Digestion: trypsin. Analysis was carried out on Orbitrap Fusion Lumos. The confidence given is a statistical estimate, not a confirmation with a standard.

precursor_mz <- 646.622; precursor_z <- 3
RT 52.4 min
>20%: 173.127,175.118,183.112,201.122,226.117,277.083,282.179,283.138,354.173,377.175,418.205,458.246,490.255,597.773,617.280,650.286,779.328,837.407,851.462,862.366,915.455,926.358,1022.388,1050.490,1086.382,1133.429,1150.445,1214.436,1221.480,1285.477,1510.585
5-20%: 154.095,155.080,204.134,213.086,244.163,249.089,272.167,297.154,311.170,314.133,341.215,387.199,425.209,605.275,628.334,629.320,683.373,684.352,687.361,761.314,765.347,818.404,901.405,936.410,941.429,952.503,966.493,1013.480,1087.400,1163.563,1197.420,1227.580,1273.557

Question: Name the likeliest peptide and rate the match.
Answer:
1. VTVAGPQAQC(cam)M(ox)EC(cam)LSDR (99%)

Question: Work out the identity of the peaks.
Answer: 173.127 is a2; 175.118 is y1; 183.112 is b2-H2O; 201.122 is b2; 226.117 is internal AGP; 282.179 is b3-H2O; 283.138 is internal GPQ; 297.154 is internal PQA; 354.173 is internal AGPQ; 377.175 is y3; 425.209 is internal PQAQ; 490.255 is y4; 650.286 is y5; 761.314 is y6-H2O; 779.328 is y6; 862.366 is y7-CH4SO; 926.358 is y7; 1022.388 is y8-CH4SO; 1086.382 is y8; 1150.445 is y9-CH4SO; 1197.420 is y9-NH3; 1214.436 is y9; 1221.480 is y10-CH4SO; 1285.477 is y10; 1510.585 is y12